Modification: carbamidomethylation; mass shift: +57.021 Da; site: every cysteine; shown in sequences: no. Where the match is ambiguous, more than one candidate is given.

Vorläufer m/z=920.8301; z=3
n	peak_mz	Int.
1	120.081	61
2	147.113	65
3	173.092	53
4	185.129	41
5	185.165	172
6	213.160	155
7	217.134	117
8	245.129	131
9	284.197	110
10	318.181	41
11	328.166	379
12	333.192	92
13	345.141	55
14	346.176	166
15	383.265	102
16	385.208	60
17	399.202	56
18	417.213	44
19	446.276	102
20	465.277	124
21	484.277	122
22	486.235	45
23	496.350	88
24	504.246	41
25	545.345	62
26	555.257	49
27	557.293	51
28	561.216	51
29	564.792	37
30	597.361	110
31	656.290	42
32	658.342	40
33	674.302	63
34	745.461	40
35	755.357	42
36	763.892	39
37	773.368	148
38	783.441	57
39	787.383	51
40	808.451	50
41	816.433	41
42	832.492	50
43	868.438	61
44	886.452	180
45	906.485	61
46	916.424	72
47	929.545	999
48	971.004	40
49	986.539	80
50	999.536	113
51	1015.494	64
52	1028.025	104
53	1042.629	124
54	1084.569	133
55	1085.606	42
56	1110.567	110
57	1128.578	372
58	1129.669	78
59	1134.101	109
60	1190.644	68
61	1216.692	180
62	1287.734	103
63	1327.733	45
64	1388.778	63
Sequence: IVSEQTDILEPFTASSLPSSLVLWK
Probability: 0.99
Modifications: none
Precursor mass error: +1.9 ppm
Matched intensity: 73%
Organism: Glycine max
Order not fixed by the main ion series: I1-V2, S3-Q5, P11-F12, S20-L21
Labelled peaks: 120.081: imm(F); 147.113: y1; 173.092: int. TA; 185.165: a2; 213.160: b2; 217.134: int. PF-CO; 245.129: int. PF; 328.166: int. PFT-H2O; 333.192: y2; 345.141: int. SEQ; 346.176: int. PFT; 385.208: int. SSLP; 417.213: int. PFTA; 446.276: y3; 465.277: y8++; 484.277: int. PSSLV; 504.246: int. PFTAS; 545.345: y4; 557.293: b5; 597.361: int. PSSLVL; 658.342: b6; 745.461: y6; 755.357: b7-H2O; 773.368: b7; 832.492: y7; 868.438: b8-H2O; 886.452: b8; 929.545: y8; 999.536: b9; 1042.629: y9; 1110.567: b10-H2O; 1128.578: b10; 1129.669: y10; 1216.692: y11; 1287.734: y12; 1388.778: y13

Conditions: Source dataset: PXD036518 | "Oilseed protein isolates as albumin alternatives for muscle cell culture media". The sample: organism: Glycine max; material: soybean protein isolate; extract: alkaline extraction, acid precipitation, soluble at pH 7.2, ultrafiltration 3 kDa. Enzymatic digestion was performed using trypsin. The spectra come from Orbitrap Exploris 480, and fragmentation was by HCD.